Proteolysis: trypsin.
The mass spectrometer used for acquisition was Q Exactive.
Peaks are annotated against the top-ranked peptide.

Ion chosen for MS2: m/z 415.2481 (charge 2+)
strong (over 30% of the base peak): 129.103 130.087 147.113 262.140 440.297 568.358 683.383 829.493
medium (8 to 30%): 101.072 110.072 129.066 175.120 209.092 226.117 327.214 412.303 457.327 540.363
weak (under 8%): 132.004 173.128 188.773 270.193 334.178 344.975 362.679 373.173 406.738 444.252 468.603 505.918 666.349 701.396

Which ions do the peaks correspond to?
ion	m/z
y1	147.113
y2	262.140
b2	270.193
b3	327.214
b4	440.297
b5	568.358
b6	683.383
y1-H2O	129.103
y1-NH3	130.087
y3-NH3	373.173
a4	412.303
a5	540.363
prec-NH3²⁺	406.738
prec	829.493
immonium Q	101.072

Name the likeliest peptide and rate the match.
RLGLQDK (0.98)

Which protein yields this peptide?
Bifunctional cytochrome P450/NADPH--P450 reductase 2 (cypB, O08336), residues 192 to 198.

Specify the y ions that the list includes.
y1 and y2.

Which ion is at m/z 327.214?
At m/z 327.214: b3, corresponding to the first 3 residues (RLG), charge 1+.

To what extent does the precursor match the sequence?
The m/z should be 415.2482 in theory, so the error is -0.1 ppm.